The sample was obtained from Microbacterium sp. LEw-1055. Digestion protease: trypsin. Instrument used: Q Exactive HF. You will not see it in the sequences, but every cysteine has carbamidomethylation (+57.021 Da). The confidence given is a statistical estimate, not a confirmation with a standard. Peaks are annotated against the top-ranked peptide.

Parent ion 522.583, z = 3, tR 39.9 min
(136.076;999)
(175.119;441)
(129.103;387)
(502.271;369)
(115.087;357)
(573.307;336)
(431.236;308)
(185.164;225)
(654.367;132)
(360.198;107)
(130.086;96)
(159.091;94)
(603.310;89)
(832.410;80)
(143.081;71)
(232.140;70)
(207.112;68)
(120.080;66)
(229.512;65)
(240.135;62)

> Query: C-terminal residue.
That is arginine (R).

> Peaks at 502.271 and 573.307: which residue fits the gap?
The match is alanine (A): gap 71.036, residue mass 71.037.

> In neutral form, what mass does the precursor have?
Evaluating 3 × (m/z − 1.00728) gives 1564.727 Da.

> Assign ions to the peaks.
115.087,internal-AA-CO
136.076,Imm-Y
143.081,internal-AA
159.091,Imm-W
175.119,y1
232.140,y2
240.135,b2-H2O
360.198,y3
431.236,y4
502.271,y5
573.307,y6

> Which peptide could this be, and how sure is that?
EKWEQEYAAAQGR (prob. 0.99)

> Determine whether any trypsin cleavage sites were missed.
Uncut after K2; total 1.

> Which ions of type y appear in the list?
y1, y2, y3, y4, y5 and y6.

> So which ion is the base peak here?
For m/z 136.076, the assignment is Imm-Y: the immonium ion of tyrosine.